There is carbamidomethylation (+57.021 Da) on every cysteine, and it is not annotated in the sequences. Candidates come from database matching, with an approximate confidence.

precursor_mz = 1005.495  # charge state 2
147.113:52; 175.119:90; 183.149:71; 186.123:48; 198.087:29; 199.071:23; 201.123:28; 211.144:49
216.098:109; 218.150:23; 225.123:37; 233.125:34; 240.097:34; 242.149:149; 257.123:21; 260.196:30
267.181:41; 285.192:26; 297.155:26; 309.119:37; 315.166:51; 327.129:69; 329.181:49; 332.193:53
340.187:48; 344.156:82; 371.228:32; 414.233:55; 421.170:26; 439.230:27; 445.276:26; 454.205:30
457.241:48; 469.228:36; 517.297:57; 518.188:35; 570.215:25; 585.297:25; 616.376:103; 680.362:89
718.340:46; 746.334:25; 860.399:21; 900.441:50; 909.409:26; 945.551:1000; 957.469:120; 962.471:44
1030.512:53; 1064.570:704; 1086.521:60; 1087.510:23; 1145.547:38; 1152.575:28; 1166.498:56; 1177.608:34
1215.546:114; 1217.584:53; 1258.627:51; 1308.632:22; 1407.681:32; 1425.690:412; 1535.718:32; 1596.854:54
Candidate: IQSQQPIEEGGYYEQIK [very high, 99%]
Monoisotopic mass: 2008.9742 Da; Share of listed intensity explained: 32%; Bonds covered: 12 of 16; From protein: Erythrocyte membrane protein, putative (A0A5K4F7L8); Organism: Schistosoma mansoni; Residues whose order the peaks leave open: I1-Q2, P6-I7, G11-Y12, E14-Q15
Interpreted peaks:
147.113,y(1)
225.123,b(2)-NH3
242.149,b(2)
260.196,y(2)
329.181,b(3)
340.187,internal PIE
344.156,internal QSQ
371.228,y(3)-NH3
421.170,internal YEQ
439.230,b(4)-H2O
457.241,b(4)
469.228,internal PIEE
517.297,y(4)
585.297,b(5)
680.362,y(5)
900.441,y(7)
957.469,y(8)
1086.521,y(9)
1215.546,y(10)
1407.681,y(12)-H2O
1425.690,y(12)
1535.718,y(13)-H2O

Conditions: Sample origin: Schistosoma mansoni. Recorded for this sample: material: male head; time: adult, 45 days after mouse infection; sex: male. Protease for the digest: trypsin.